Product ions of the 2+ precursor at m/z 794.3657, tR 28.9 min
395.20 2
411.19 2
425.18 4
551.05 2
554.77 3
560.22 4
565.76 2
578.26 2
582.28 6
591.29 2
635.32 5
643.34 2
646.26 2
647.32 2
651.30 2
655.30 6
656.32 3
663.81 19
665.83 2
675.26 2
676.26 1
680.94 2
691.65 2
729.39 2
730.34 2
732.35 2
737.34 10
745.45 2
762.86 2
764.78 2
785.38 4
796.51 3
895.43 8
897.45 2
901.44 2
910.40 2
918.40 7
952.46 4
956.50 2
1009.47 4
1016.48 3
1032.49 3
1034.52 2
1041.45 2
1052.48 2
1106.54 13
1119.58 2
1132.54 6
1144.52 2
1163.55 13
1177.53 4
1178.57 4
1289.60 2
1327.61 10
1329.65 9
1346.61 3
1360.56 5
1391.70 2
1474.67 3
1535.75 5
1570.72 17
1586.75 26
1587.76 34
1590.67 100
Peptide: NFYGPGGPYANFAGR
Chance of being right: 0.99
Elemental formula: C74H98N20O20
Monoisotopic mass: 1586.7266 Da
Matched intensity: 23%
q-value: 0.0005
Species: Periconia digitata
Observed mass: 1586.717 Da
Fragment matches:
| m/z | ion |
|---|---|
| 425.18 | b3 |
| 582.28 | y12 2+ |
| 635.32 | y6 |
| 655.30 | y13-NH3 2+ |
| 663.81 | y13 2+ |
| 737.34 | y14 2+ |
| 895.43 | y8 |
| 952.46 | y9 |
| 1009.47 | y10 |
| 1106.54 | y11 |
| 1163.55 | y12 |

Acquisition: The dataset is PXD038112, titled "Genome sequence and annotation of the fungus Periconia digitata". The sample originates from Periconia digitata. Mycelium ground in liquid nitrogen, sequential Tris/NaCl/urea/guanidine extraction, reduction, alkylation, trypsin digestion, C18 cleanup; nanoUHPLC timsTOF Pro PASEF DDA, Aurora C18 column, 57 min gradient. Recorded for this sample: strain: Y3 (CNCM I-4278); material: mycelium. Proteins were cut into peptides with trypsin. The mass spectrometer was timsTOF Pro.